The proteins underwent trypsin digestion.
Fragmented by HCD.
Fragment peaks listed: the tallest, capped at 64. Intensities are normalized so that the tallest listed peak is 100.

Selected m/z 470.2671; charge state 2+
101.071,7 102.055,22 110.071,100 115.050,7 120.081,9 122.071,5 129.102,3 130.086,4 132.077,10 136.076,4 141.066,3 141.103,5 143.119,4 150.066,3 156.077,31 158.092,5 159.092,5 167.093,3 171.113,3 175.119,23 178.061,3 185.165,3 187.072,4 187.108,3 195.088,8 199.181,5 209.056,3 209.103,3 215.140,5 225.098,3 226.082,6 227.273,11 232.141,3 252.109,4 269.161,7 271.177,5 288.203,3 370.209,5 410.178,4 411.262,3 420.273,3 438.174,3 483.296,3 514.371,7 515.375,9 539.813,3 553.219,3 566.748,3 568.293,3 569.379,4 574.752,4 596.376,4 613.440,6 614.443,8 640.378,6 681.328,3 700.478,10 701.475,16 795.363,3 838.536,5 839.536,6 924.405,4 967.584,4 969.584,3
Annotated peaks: 101.07 = imm Q, 110.07 = imm H, 156.08 = y(1), 225.10 = b(2)-18, 226.08 = b(2)-17, 269.16 = y(2), 370.21 = y(3), 483.30 = y(4), 596.38 = y(5)
Peptide: NQTLLTLH
Certainty: secure, 99%
Elemental formula: C41H70N12O13
Theoretical neutral mass: 938.5185 Da
Error: +1.2 ppm
Share of listed intensity explained: 35%
Backbone bonds with an ion: 5 of 7
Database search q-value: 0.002
Neutral mass: 938.520 Da
Termini: one end was not made by the enzyme